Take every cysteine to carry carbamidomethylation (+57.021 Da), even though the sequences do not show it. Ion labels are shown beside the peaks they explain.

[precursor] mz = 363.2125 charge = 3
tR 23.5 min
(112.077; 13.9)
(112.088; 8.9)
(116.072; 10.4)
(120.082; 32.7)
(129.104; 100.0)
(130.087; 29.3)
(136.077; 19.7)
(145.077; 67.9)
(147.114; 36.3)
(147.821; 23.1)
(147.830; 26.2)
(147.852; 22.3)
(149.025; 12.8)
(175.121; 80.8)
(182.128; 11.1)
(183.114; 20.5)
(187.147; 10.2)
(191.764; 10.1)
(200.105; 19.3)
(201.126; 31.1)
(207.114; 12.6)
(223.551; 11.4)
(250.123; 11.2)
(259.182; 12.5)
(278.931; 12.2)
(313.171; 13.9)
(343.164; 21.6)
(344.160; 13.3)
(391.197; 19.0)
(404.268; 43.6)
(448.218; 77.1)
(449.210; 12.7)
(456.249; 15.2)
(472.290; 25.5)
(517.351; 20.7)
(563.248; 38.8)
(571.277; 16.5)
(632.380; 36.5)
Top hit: unknown

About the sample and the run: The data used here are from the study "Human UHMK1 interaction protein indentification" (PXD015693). Sample organism: Homo sapiens. Recorded for this sample: strain: HEK293T; material: cells; extract: anti-Flag M2 immunoprecipitate, SDS-PAGE gel; method: LCQ Classic ion trap MS/MS. The digest was prepared with trypsin. Which fragmentation method? HCD.